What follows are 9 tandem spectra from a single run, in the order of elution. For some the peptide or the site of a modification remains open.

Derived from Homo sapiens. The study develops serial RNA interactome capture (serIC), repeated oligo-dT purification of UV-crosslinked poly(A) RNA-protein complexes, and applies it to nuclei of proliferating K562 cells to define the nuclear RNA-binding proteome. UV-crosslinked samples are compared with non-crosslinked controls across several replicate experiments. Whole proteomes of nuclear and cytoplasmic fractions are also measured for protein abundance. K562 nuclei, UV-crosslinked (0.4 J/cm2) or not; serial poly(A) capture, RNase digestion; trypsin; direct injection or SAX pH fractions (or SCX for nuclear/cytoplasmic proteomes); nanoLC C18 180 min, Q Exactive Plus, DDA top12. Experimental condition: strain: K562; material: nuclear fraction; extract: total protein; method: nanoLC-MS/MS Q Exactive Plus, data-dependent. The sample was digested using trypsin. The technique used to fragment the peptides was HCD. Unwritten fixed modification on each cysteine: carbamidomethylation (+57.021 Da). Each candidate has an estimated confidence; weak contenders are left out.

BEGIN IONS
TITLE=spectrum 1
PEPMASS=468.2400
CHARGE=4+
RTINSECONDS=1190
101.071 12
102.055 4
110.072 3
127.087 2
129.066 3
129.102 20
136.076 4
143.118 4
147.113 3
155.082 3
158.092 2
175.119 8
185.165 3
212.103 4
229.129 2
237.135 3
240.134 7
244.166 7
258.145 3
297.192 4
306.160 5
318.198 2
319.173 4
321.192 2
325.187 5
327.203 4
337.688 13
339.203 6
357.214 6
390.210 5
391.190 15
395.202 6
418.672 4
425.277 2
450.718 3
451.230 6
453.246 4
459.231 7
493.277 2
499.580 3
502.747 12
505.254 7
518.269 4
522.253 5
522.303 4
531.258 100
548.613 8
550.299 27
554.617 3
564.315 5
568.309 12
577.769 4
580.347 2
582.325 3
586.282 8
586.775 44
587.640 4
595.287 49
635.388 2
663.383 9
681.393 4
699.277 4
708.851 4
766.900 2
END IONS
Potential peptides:
  EKVPGGLQGSQDRGAAGSR (high)
Modifications: none
Chemical formula: C75H128N28O28
Calculated mass: 1868.9453 Da
Explained intensity: 74%
Residues whose order the peaks leave open: E1-K2, G14-A15, G17-S18
Annotation: 101.071: imm. Q | 102.055: a1 | 127.087: int PG-CO | 129.066: int GA | 155.082: int PG | 158.092: y1-NH3 | 175.119: y1 | 212.103: int PGG | 240.134: b2-H2O | 258.145: b2 | 319.173: y3 | 325.187: int PGGL | 337.688: y7++ | 339.203: b3-H2O | 357.214: b3 | 390.210: y4 | 395.202: y8++ | 450.718: y9-NH3++ | 453.246: int PGGLQ | 459.231: y9++ | 493.277: b5-H2O | 502.747: y10++ | 505.254: y16+++ | 518.269: y6 | 522.253: y11-H2O++ | 531.258: y11++ | 550.299: b6-H2O | 568.309: b6 | 586.282: y12-H2O++ | 586.775: y12-NH3++ | 595.287: y12++ | 663.383: b7-H2O | 681.393: b7 | 708.851: y15++

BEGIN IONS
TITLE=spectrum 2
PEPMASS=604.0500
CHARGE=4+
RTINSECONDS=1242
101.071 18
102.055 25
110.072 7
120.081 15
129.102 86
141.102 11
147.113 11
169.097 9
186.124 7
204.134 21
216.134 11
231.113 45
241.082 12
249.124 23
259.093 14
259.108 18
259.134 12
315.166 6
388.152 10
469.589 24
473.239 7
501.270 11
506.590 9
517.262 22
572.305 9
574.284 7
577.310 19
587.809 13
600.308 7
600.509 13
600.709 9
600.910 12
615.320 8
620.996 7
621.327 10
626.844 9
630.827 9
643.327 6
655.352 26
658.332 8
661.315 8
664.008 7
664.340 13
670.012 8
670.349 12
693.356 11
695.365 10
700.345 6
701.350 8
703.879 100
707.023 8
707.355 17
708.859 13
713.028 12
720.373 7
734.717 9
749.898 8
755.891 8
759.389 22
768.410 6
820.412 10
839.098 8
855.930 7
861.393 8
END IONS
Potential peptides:
  EFEEESKQPGVSEQQRHQLK (high)
Modifications: none
Chemical formula: C102H161N31O37
Calculated mass: 2412.1670 Da
Explained intensity: 49%
Residues whose order the peaks leave open: E1-F2, E4-Q8, S12-L19
Annotation: 101.071: imm. Q | 102.055: a1 | 110.072: imm. H | 120.081: imm. F | 129.102: y1-H2O | 147.113: y1 | 249.124: a2 | 259.108: b2-H2O | 388.152: b3-H2O | 469.589: y12+++ | 473.239: int ESKQ | 577.310: y9++ | 626.844: y10++ | 655.352: y11++ | 670.012: y17+++ | 670.349: y17+++ isotope | 695.365: y12-NH3++ | 703.879: y12++ | 713.028: y18+++ | 759.389: y13-NH3++

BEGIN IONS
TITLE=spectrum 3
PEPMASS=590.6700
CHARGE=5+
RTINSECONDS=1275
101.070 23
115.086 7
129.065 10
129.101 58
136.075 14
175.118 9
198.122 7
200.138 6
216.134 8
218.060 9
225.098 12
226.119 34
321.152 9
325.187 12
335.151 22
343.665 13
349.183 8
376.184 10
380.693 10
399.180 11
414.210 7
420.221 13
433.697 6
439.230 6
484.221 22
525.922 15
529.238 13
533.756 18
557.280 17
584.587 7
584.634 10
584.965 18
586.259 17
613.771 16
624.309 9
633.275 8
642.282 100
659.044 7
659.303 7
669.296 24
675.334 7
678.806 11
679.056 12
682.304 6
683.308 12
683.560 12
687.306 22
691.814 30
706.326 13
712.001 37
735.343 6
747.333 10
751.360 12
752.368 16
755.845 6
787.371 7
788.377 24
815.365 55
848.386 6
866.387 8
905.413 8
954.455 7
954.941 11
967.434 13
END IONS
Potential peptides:
  RQEDGTQPQ(deam)VNGQQVGCVTDGHHASSR (low)
  RQEDGTQPQVN(deam)GQQVGCVTDGHHASSR (very low)
  RQEDGTQPQVNGQQVGCVTDGHHASSR picked at isotope +1 (very low)
Annotation (first sequence): 101.070: imm. Q | 175.118: y1 | 198.122: int QP-CO | 218.060: int GC | 226.119: int QP | 335.151: b6-H2O++ | 349.183: y3 | 376.184: y7++ | 399.180: b7-H2O++ | 414.210: b3 | 420.221: y4 | 433.697: y8++ | 484.221: y9++ | 529.238: b4 | 533.756: y10++ | 557.280: y5 | 586.259: b5 | 613.771: y11++ | 633.275: y12-H2O++ | 642.282: y12++ | 669.296: b6-H2O | 683.308: y13-NH3++ | 687.306: b6 | 691.814: y13++ | 747.333: y14-NH3++ | 751.360: y7 | 755.845: y14++ | 787.371: a7 | 815.365: b7 | 848.386: y16++ | 866.387: y8 | 905.413: y17++ | 954.941: y18++ | 967.434: y9

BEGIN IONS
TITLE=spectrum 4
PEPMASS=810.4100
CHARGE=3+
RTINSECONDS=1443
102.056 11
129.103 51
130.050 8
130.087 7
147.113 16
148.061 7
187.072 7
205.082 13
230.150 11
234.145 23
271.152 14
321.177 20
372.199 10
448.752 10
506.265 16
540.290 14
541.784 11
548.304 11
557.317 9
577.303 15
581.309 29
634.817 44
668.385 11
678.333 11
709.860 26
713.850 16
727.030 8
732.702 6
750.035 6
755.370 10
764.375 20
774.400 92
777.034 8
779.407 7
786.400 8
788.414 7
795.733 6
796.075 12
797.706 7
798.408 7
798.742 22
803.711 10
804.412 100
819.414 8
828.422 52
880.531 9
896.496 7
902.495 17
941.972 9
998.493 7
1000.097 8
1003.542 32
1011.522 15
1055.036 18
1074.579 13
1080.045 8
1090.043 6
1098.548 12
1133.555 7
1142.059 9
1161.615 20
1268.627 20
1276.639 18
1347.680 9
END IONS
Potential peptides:
  NRTPAKVEDAADSATKPENLSSK (high)
Modifications: none
Chemical formula: C100H169N31O39
Calculated mass: 2428.2194 Da
Explained intensity: 83%
Residues whose order the peaks leave open: N1-R2, P4-A5, V7-E8, P17-E18
Annotation: 102.056: imm. E | 129.103: y1-H2O | 130.087: y1-NH3 | 147.113: y1 | 187.072: int DA | 230.150: int TK | 234.145: y2 | 271.152: b2 | 321.177: y3 | 372.199: b3 | 448.752: b8++ | 506.265: b9++ | 540.290: b5 | 541.784: b10++ | 548.304: y5 | 577.303: b11++ | 581.309: y11++ | 634.817: b12++ | 668.385: b6 | 678.333: b13++ | 709.860: y14++ | 713.850: b14++ | 755.370: b15-H2O++ | 764.375: b15++ | 774.400: y7 | 804.412: precursor-H2O+++ | 819.414: b16-H2O++ | 828.422: b16++ | 896.496: b8 | 902.495: y8 | 998.493: b19++ | 1003.542: y9 | 1011.522: b9 | 1055.036: b20++ | 1074.579: y10 | 1080.045: y21++ | 1090.043: b21-NH3++ | 1098.548: b21++ | 1133.555: b22-NH3++ | 1142.059: b22++ | 1161.615: y11 | 1268.627: b12 | 1276.639: y12 | 1347.680: y13

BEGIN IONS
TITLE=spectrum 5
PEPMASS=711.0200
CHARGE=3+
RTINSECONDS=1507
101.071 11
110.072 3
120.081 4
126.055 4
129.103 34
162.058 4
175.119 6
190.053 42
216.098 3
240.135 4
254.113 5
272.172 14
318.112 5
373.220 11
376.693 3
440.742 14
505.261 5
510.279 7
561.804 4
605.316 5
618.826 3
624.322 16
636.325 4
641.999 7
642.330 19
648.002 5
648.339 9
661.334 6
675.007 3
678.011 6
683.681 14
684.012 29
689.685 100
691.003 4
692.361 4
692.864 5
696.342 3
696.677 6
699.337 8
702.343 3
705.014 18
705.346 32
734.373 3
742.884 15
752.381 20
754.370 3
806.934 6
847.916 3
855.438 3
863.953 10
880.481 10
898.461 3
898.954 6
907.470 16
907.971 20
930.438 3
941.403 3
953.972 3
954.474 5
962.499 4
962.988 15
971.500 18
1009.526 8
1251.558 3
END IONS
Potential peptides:
  (ac)-M(ox)QSNKTFNLEKQNHTPR (very high)
Modifications: acetylation on the N-terminus and oxidation on M1
Chemical formula: C89H143N29O30S
Calculated mass: 2130.0276 Da
Explained intensity: 75%
Residues whose order the peaks leave open: none
Annotation: 101.071: imm. Q | 110.072: imm. H | 120.081: imm. F | 162.058: a1 | 175.119: y1 | 190.053: b1 | 216.098: int QS | 254.113: b2-CH4SO | 272.172: y2 | 318.112: b2 | 373.220: y3 | 376.693: y6++ | 440.742: y7++ | 505.261: y8++ | 510.279: y4 | 561.804: y9++ | 605.316: y15+++ | 618.826: y10++ | 624.322: y5 | 648.002: y16+++ | 648.339: y16+++ isotope | 689.685: precursor-CH4SO+++ | 692.361: y11++ | 692.864: y11++ isotope | 705.014: precursor-H2O+++ | 705.346: precursor-NH3+++ | 734.373: y6-H2O | 742.884: y12++ | 752.381: y6 | 754.370: b12++ | 806.934: y13++ | 855.438: y14-NH3++ | 863.953: y14++ | 880.481: y7 | 898.461: y15-H2O++ | 898.954: y15-NH3++ | 907.470: y15++ | 907.971: y15++ isotope | 930.438: b15++ | 962.499: y16-H2O++ | 962.988: y16-NH3++ | 971.500: y16++ | 1009.526: y8 | 1251.558: b10

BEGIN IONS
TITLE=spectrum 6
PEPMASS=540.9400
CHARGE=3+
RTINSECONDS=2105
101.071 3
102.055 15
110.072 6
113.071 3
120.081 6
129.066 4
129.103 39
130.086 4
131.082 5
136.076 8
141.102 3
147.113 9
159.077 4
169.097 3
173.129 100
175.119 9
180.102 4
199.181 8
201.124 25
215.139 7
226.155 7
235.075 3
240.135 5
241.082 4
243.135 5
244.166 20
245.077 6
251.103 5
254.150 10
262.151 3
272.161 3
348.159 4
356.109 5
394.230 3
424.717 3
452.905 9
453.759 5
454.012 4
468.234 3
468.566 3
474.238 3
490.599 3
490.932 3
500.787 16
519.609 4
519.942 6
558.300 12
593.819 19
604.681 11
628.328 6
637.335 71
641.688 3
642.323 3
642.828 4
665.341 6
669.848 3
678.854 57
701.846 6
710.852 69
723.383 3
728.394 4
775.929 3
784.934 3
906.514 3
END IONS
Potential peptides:
  SLM(ox)SADNVRQQLSR (very high)
Modifications: oxidation on M3
Chemical formula: C64H113N23O24S
Calculated mass: 1619.8050 Da
Explained intensity: 62%
Residues whose order the peaks leave open: S1-L2, N7-V8, R9-L12
Annotation: 101.071: imm. Q | 131.082: int SA-CO | 159.077: int SA | 173.129: a2 | 175.119: y1 | 201.124: b2 | 235.075: int M(ox)S | 262.151: y2 | 348.159: b3 | 394.230: y6++ | 474.238: y12+++ | 500.787: y8++ | 519.609: precursor-CH4SO+++ | 519.942: precursor-CH4SO+++ isotope | 558.300: y9++ | 593.819: y10++ | 628.328: y11-H2O++ | 637.335: y11++ | 678.854: y12-CH4SO++ | 701.846: y12-H2O++ | 710.852: y12++

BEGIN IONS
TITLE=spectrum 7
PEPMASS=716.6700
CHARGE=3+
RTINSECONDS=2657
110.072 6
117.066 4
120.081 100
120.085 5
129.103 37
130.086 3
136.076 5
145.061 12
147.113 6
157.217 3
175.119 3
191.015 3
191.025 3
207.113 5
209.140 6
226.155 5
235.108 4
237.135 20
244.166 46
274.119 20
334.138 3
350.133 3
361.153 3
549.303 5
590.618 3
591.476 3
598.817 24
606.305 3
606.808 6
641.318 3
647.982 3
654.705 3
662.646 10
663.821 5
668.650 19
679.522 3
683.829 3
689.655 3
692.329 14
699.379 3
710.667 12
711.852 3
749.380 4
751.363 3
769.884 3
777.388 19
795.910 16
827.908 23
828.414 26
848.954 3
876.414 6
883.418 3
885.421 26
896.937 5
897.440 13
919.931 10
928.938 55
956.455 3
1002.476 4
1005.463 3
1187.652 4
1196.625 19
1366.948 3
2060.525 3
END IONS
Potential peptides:
  GSFSDTGLGDGKM(ox)KSDSFAPK (very high)
Modifications: oxidation on M13
Chemical formula: C91H142N24O34S
Calculated mass: 2146.9841 Da
Explained intensity: 72%
Residues whose order the peaks leave open: G1-S2, G7-L8, G11-K14, S15-D16, S17-A19
Annotation: 117.066: a2 | 120.081: imm. F | 129.103: y1-H2O | 130.086: y1-NH3 | 145.061: b2 | 147.113: y1 | 207.113: int SF-CO | 226.155: y2-H2O | 235.108: int SF | 244.166: y2 | 274.119: b3-H2O | 350.133: int FSD | 361.153: b4-H2O | 549.303: y5 | 606.305: y11++ | 663.821: y12++ | 668.650: y19+++ | 692.329: y13++ | 710.667: precursor-H2O+++ | 751.363: y7 | 777.388: y15++ | 795.910: y16-CH4SO++ | 827.908: y16++ | 828.414: y16++ isotope | 876.414: y17-H2O++ | 885.421: y17++ | 896.937: y18-CH4SO++ | 919.931: y18-H2O++ | 928.938: y18++ | 1002.476: y19++

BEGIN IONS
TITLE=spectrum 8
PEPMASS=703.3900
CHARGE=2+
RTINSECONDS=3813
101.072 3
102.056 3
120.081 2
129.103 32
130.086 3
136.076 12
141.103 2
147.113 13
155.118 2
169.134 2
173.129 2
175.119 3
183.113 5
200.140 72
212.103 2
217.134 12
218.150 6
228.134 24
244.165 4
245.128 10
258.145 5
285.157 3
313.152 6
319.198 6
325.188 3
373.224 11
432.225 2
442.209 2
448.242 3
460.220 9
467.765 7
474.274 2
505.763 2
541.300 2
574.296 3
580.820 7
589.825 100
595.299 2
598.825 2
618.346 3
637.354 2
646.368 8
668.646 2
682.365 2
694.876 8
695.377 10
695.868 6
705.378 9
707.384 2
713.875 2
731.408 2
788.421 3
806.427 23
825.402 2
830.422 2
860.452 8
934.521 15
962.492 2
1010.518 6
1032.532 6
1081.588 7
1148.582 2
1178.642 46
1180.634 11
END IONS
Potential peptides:
  NLPFKTSGLETAK (very high)
Modifications: none
Chemical formula: C63H104N16O20
Calculated mass: 1404.7613 Da
Explained intensity: 78%
Residues whose order the peaks leave open: G8-L9
Annotation: 102.056: imm. E | 120.081: imm. F | 129.103: y1-H2O | 130.086: y1-NH3 | 147.113: y1 | 200.140: a2 | 217.134: int PF-CO | 218.150: y2 | 228.134: b2 | 245.128: int PF | 258.145: int SGL | 319.198: y3 | 325.188: b3 | 373.224: int PFK | 448.242: y4 | 467.765: y9++ | 474.274: int PFKT | 541.300: y10++ | 580.820: y11-H2O++ | 589.825: y11++ | 618.346: y6 | 646.368: y12++ | 694.876: precursor-NH3++ | 695.377: precursor-NH3++ isotope | 705.378: y7 | 806.427: y8 | 934.521: y9 | 1081.588: y10 | 1178.642: y11

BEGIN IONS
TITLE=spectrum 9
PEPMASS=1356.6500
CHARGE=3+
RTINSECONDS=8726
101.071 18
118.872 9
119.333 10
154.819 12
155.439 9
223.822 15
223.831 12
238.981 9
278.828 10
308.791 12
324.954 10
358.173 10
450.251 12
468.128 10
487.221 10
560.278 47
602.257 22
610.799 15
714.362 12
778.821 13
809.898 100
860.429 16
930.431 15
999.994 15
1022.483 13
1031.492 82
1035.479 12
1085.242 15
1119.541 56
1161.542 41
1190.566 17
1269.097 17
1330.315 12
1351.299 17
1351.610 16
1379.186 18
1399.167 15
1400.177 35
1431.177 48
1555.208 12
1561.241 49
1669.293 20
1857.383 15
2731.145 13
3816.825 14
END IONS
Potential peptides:
  QTQFGGLNTPYPGGLNTPYPGGMTPGLMTPGTGELDM(ox)RK (high)
Modifications: oxidation on M37
Chemical formula: C177H275N47O57S3
Calculated mass: 4066.9227 Da
Explained intensity: 64%
Residues whose order the peaks leave open: Q1-Q3, F4-T9, P10-Y11, P12-L15, N16-T17, P18-Y19, P20-M23, P25-L27, G31-D36, M37-K39
Annotation: 101.071: a1 | 358.173: b3 | 450.251: y3 | 487.221: b4-H2O | 560.278: y10++ | 602.257: b6-NH3 | 610.799: y11++ | 714.362: b7-H2O | 809.898: y15++ | 860.429: y16++ | 930.431: b9-NH3 | 1022.483: y9 | 1031.492: y20++ | 1119.541: y10 | 1161.542: y22++ | 1190.566: b11-NH3 | 1269.097: y24++ | 1351.610: y12 | 1431.177: y28++ | 1561.241: y30++